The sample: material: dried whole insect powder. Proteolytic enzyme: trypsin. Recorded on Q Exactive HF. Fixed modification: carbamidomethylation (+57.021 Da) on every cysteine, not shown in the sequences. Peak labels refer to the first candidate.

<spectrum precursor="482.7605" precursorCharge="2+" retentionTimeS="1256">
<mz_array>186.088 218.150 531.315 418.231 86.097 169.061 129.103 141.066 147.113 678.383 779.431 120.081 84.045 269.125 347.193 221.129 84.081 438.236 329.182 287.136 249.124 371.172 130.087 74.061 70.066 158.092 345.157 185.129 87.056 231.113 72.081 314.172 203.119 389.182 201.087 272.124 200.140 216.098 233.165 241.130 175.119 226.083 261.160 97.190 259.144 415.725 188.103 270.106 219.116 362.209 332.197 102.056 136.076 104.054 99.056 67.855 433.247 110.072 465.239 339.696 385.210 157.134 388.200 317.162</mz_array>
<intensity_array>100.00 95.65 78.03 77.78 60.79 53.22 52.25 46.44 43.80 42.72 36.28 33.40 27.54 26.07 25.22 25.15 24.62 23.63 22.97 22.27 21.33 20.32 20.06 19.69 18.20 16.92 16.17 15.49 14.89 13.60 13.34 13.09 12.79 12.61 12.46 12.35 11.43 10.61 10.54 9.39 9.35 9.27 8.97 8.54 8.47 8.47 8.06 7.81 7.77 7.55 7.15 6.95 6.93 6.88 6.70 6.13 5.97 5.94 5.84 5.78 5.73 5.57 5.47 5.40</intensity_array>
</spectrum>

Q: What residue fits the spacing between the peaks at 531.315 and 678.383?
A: Here the gap is 147.068, a match for phenylalanine (F) with its residue mass of 147.068.

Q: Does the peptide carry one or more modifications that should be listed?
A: No, nothing to report.

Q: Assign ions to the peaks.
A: y1 +K at 147.113, y2 +A at 218.150, y3 +E at 347.193, y4 +A at 418.231, y5 +I at 531.315, y6 +F at 678.383, y6^2 at 339.696, y7 +T at 779.431, b2 +AN at 186.088, b3 +T at 287.136, y1-18 at 129.103, y1-17 at 130.087, y2-18 at 200.140, y3-18 at 329.182, y8-18^2 at 438.236, b2-17 at 169.061, b3-18 at 269.125, b3-17 at 270.106, a2 at 158.092, a3 at 259.144, int. IA-28 at 157.134, int. IA at 185.129, int. NT-28 at 188.103, int. AE at 201.087, int. NT at 216.098, int. TF-28 at 221.129, int. TF-18 at 231.113, int. FI-28 at 233.165, int. TF at 249.124, int. FI at 261.160, int. AEA at 272.124, int. IAE at 314.172, int. FIA at 332.197, int. TFI at 362.209, int. IAEA at 385.210, int. TFIA at 433.247, immonium T at 74.061, immonium E-18 at 84.045, immonium K-17 at 84.081, immonium L/I at 86.097, immonium N at 87.056, immonium E at 102.056, immonium F at 120.081

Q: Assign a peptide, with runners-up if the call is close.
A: ANTFIAEAK (confidence 0.99)

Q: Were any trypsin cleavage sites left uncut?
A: None present.

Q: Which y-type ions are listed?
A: y1, y2, y3, y4, y5, y6 and y7.